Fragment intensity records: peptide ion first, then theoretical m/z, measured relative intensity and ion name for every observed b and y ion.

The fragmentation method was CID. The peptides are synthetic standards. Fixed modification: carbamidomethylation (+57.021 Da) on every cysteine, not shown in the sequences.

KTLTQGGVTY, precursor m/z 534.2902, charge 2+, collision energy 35
* 182.081;34% (y1)
* 230.150;3% (b2)
* 283.129;67% (y2)
* 315.184;5% (b6^2)
* 343.234;8% (b3)
* 382.197;2% (y3)
* 393.229;1% (b8^2)
* 439.219;2% (y4)
* 443.753;55% (b9^2)
* 444.282;55% (b4)
* 496.240;14% (y5)
* 572.340;16% (b5)
* 624.299;13% (y6)
* 629.362;5% (b6)
* 686.383;6% (b7)
* 725.346;18% (y7)
* 785.452;100% (b8)
* 838.430;4% (y8)
* 886.499;84% (b9)
* 939.478;1% (y9)

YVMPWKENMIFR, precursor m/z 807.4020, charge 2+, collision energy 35
* 263.139;6% (b2)
* 322.187;4% (y2)
* 394.180;1% (b3)
* 403.207;3% (b6^2)
* 405.202;1% (y6^2)
* 435.271;3% (y3)
* 469.250;3% (y7^2)
* 491.232;1% (b4)
* 562.289;11% (y8^2)
* 566.312;4% (y4)
* 590.270;1% (b9^2)
* 610.816;100% (y9^2)
* 646.812;1% (b10^2)
* 676.336;71% (y10^2)
* 677.312;19% (b5)
* 680.355;14% (y5)
* 720.346;1% (b11^2)
* 725.870;3% (y11^2)
* 809.397;1% (y6)
* 934.449;3% (b7)
* 937.492;20% (y7)
* 1048.492;1% (b8)
* 1123.572;8% (y8)
* 1179.533;1% (b9)
* 1220.625;50% (y9)
* 1292.617;2% (b10)
* 1351.665;5% (y10)
* 1439.685;3% (b11)

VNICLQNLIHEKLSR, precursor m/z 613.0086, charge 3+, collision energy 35
* 175.119;1% (y1)
* 214.119;15% (b2)
* 252.169;1% (y4^2)
* 262.151;1% (y2)
* 316.690;1% (y5^2)
* 327.203;9% (b3)
* 375.235;2% (y3)
* 385.219;6% (y6^2)
* 441.761;2% (y7^2)
* 487.233;2% (b4)
* 498.303;5% (y8^2)
* 503.330;5% (y4)
* 555.325;9% (y9^2)
* 600.317;4% (b5)
* 603.327;9% (b10^2)
* 619.354;4% (y10^2)
* 632.373;4% (y5)
* 667.848;2% (b11^2)
* 675.896;23% (y11^2)
* 728.376;2% (b6)
* 731.895;1% (b12^2)
* 755.912;95% (y12^2)
* 769.432;6% (y6)
* 788.437;1% (b13^2)
* 812.454;100% (y13^2)
* 842.419;1% (b7)
* 869.475;19% (y14^2)
* 882.516;1% (y7)
* 955.503;1% (b8)
* 995.600;1% (y8)
* 1068.587;1% (b9)
* 1109.643;1% (y9)
* 1205.646;1% (b10)